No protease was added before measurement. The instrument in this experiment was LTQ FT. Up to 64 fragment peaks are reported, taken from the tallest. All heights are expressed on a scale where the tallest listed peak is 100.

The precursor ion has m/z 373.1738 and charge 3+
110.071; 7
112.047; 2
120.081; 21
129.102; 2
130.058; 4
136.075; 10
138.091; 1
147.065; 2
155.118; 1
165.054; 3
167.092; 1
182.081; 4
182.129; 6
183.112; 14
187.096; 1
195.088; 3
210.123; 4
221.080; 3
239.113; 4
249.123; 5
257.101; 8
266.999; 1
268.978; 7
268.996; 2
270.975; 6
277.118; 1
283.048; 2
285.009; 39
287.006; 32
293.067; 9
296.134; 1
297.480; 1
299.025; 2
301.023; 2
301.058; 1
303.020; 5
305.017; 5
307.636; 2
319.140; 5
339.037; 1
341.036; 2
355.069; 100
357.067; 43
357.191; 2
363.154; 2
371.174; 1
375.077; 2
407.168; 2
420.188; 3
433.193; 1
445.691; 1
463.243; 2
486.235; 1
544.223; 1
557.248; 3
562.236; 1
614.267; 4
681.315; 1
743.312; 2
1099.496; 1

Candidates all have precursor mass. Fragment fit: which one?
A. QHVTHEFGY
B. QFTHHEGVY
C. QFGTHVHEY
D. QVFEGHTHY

D, which is QVFEGHTHY.

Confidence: near certain
Peak assignments: {"110.071": "H immonium", "120.081": "F immonium", "136.075": "Y immonium", "182.081": "y_1", "210.123": "b_2-H2O", "307.636": "y_5(2+)", "319.140": "y_2", "357.191": "b_3-H2O", "363.154": "y_6-H2O(2+)", "420.188": "y_3", "445.691": "y_7(2+)", "486.235": "b_4-H2O", "557.248": "y_4", "614.267": "y_5", "743.312": "y_6"}